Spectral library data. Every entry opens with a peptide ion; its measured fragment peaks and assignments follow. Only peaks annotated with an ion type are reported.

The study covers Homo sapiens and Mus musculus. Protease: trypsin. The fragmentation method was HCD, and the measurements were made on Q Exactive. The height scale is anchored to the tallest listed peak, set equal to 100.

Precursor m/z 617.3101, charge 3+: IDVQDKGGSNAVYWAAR
136.076 33 imm Y
159.092 12 imm W
175.119 32 y1
201.124 18 a2
229.118 15 b2
310.176 11 b3-H2O
317.193 7 y3
503.272 28 y4
543.261 7 b11++
640.326 6 y12++
666.336 47 y5
765.410 13 y6
819.420 36 y7-NH3
1019.502 100 y9-H2O
1151.560 9 y11
Probability correct: 0.99

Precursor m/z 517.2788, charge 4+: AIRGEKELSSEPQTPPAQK
147.113 14 y1
258.145 8 y2-NH3
266.151 7 int. PPA
270.661 30 y5++
275.170 7 y2
297.156 9 int. PAQ
346.209 7 y3
383.715 10 b7-H2O++
385.219 20 y7++
392.720 12 b7++
394.208 7 int. PPAQ
424.734 10 y8-H2O++
443.263 45 y4
521.275 9 int. PQTPP
527.293 20 b5
536.288 13 b10++
540.315 100 y5
574.294 17 b16+++
591.812 18 b11-H2O++
600.815 35 b11++
641.362 23 y6
649.345 18 b12++
655.394 11 b6
713.373 16 b13++
784.430 9 b7
897.506 7 b8
1200.621 12 b11
Probability correct: 0.99

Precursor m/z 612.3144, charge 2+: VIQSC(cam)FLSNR
86.097 100 imm L/I
87.056 4 imm N
101.071 36 imm Q
112.087 5 imm R-NH3
120.081 23 imm F
133.043 7 imm C(cam)
158.092 6 y1-NH3
175.119 37 y1
185.165 58 a2
213.160 18 b2
341.217 7 b3
376.194 19 y3
497.233 23 y8-H2O++
636.349 15 y5
796.377 16 y6
865.406 4 y7-H2O
883.409 40 y7
993.453 5 y8-H2O
994.441 11 y8-NH3
1011.467 37 y8
Probability correct: 0.99